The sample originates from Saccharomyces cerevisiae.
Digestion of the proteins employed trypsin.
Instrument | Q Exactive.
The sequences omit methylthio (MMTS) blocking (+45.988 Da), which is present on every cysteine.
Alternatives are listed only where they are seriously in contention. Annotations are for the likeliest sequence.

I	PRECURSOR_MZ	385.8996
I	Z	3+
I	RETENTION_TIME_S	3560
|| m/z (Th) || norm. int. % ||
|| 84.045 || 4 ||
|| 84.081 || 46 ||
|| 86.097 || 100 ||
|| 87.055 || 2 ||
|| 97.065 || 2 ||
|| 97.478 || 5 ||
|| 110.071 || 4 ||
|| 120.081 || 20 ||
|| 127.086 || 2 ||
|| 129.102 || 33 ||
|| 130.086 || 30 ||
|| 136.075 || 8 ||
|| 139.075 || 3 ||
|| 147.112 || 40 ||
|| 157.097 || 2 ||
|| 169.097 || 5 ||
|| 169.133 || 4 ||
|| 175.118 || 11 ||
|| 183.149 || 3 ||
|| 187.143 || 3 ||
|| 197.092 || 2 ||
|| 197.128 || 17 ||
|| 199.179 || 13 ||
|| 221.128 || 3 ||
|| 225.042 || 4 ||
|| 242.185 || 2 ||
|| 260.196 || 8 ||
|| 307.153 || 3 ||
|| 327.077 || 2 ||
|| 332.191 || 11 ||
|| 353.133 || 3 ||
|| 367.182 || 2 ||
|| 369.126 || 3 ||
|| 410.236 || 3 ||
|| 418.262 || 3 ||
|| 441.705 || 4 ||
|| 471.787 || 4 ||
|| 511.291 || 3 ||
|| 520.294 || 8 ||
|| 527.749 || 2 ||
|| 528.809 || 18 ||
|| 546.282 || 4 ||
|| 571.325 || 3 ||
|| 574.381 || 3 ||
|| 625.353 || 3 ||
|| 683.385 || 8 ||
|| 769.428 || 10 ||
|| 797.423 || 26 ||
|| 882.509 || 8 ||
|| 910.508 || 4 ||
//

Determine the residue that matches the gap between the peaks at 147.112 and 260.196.
gap=113.084; residue=leucine or isoleucine (L/I); residue mass=113.084

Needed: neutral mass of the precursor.
Evaluating 3 × (m/z − 1.00728) gives 1154.677 Da.

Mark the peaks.
84.081 imm. K-17
86.097 imm. L/I
87.055 imm. N
129.102 y1-18
130.086 y1-17
147.112 y1
197.092 b2-17
221.128 b4^2
242.185 y2-18
260.196 y2
418.262 y4
471.787 y9^2
520.294 b5-18
528.809 y10^2

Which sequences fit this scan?
1. VNARPSLSAIK - 99%